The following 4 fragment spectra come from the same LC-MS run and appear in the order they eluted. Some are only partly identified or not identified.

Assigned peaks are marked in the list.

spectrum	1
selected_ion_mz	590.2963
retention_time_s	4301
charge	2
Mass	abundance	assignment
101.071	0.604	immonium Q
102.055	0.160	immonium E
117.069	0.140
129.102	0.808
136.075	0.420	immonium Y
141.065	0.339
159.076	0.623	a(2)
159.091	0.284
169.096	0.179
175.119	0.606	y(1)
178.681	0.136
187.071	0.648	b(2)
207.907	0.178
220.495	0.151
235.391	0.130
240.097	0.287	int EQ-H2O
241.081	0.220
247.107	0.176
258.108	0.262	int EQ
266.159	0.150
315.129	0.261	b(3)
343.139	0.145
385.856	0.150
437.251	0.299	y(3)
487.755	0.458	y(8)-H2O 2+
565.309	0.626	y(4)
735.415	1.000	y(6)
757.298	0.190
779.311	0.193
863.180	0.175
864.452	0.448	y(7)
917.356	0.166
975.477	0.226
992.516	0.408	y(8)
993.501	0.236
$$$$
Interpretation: GEQEGIQYVR selected as M+1
Confidence: secure, 99%
Also possible: none
Modified residues: none; Protein's organism: Physcomitrium patens; Observed mass: 1178.578 Da (M+1 peak)

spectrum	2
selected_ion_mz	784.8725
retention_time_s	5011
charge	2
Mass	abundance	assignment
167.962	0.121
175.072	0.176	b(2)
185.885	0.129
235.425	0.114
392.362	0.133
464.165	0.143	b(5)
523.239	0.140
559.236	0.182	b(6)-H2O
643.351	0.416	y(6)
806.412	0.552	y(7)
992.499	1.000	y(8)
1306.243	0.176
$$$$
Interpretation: SSSDSIWYGADRPK
Confidence: probable, 90%
Also possible: none
Modified residues: none; Protein's organism: Physcomitrium patens; Observed mass: 1567.730 Da

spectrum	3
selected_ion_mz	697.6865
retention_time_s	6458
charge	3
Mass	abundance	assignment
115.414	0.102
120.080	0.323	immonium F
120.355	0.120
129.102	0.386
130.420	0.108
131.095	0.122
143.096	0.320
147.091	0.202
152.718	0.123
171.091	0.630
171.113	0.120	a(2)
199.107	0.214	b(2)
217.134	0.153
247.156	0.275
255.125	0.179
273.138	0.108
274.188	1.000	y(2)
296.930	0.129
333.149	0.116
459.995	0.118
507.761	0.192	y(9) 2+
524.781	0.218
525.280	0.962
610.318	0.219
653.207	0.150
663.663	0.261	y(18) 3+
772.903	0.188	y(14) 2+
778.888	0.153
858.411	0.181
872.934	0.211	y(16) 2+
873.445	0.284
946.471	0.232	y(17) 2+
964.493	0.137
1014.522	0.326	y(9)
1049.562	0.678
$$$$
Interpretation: TPFAELDSSKPGKDDIDVR selected as M+1
Confidence: probable, 90%
Also possible: none
Modified residues: none; Protein's organism: Physcomitrium patens; Observed mass: 2090.038 Da (M+1 peak)

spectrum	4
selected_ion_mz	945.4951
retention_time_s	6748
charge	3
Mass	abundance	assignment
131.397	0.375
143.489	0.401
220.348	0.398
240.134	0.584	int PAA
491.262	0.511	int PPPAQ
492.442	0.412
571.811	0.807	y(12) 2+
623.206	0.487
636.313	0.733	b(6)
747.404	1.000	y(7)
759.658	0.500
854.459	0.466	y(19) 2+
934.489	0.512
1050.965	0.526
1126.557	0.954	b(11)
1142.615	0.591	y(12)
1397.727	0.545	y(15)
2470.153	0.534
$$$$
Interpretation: HQTTPAPPPAQPAAAGPTPVGAAPGSPYVK selected as M+1
Confidence: uncertain, 60%
Also possible: none
Observed mass: 2833.463 Da (M+1 peak)

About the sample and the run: Sample organism: Physcomitrium patens. Conditions of this sample: material: protonema; treatment: low light; mixed genotypes: wild type background (plastid roGFP2 sensor line) and gr1 knockout. The protease used was trypsin. The peptide ions were fragmented by HCD; the mass spectrometer was Q Exactive.